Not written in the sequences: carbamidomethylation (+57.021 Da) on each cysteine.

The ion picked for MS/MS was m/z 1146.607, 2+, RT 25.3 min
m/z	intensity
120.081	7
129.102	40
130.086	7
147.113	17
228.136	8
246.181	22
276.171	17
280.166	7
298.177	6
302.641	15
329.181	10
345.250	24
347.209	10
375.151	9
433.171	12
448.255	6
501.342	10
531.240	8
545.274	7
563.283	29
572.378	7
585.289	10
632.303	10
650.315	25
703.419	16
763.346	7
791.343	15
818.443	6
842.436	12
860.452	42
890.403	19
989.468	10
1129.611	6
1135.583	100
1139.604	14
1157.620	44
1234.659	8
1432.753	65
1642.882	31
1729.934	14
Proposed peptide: FKATDSPLPTVPGYDMAGVVVK (confidence 99%)
Elemental formula: C105H166N24O31S
Share of listed intensity explained: 86%
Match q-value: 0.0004
Residues the ladder does not order: F1-K2, P7-L8, P9-T10, P12-Y14, G18-V19
Fragment annotation:
mz,ion
120.081,immonium F
129.102,y1-H2O
130.086,y1-NH3
147.113,y1
228.136,internal AGV
246.181,y2
276.171,b2
280.166,internal SPL-H2O
298.177,internal SPL
345.250,y3
347.209,b3
375.151,internal ATDS
433.171,internal PGYD
448.255,b4
501.342,y5
545.274,b5-H2O
563.283,b5
572.378,y6
632.303,b6-H2O
650.315,b6
703.419,y7
818.443,y8
842.436,b8-H2O
860.452,b8
1135.583,y11
1139.604,b11-H2O
1157.620,b11
1234.659,y12
1432.753,y14
1642.882,y16
1729.934,y17

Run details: Material from Brachypodium distachyon was analysed. Conditions of this sample: material: leaf; health: healthy; extract: co-immunoprecipitation eluate, in-gel trypsin digest. Proteins were digested with trypsin. Instrument used: Q Exactive HF. Fragmentation used: HCD.